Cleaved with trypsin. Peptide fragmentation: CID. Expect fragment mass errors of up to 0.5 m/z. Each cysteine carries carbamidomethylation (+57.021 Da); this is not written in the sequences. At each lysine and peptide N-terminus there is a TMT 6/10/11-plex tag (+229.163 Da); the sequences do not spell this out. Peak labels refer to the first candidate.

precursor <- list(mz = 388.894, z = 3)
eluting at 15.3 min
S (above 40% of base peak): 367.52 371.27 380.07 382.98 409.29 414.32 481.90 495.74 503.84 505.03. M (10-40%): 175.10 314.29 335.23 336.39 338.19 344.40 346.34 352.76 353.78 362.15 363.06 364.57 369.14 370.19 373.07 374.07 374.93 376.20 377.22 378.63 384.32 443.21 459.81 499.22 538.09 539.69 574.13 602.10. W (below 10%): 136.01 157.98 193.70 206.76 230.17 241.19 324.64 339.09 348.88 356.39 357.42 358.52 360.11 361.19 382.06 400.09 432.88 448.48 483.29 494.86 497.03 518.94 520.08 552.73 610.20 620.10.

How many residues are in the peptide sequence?
It contains 7 residues.

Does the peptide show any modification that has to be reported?
Negative.

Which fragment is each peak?
mz,ion
136.01,Imm-Y
175.10,y1
193.70,b1(2+)
314.29,b3(2+)
338.19,y2
378.63,b4(2+)
382.98,prec-H2O(3+)
409.29,y3
414.32,b5(2+)
495.74,b6(2+)
499.22,b2
538.09,y4

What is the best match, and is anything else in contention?
1) RLQEAYR [98%]

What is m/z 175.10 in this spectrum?
At m/z 175.10: y1, corresponding to the last residue (R), charge 1+.

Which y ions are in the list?
y1, y2, y3 and y4.